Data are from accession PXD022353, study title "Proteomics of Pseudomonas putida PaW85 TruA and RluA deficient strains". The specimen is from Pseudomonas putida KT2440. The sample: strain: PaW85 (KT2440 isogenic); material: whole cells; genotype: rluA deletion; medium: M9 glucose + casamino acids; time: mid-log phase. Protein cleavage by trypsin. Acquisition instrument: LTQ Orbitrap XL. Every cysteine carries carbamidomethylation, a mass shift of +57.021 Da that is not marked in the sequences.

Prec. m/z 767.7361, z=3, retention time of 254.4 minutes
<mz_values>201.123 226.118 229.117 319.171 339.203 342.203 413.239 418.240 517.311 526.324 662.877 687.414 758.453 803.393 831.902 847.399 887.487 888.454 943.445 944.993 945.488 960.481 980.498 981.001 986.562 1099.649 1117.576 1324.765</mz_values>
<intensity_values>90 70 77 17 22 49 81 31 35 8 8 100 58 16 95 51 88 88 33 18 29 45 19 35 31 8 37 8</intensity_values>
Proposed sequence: DIIAILGMDELSEADKQ(deam)LVAR
Confidence: 80%
Alternatives: n/a
Peaks accounted for: y10 1117.576; y14²⁺ 803.393; y15²⁺ +G 831.902; y16²⁺ +L 888.454; y17²⁺ +I 944.993; y18²⁺ +A 980.498; b2 +DI 229.117; b3 +I 342.203; b4 +A 413.239; b5 +I 526.324; a2 201.123; y17²⁺ M+1 945.488; y18²⁺ M+1 981.001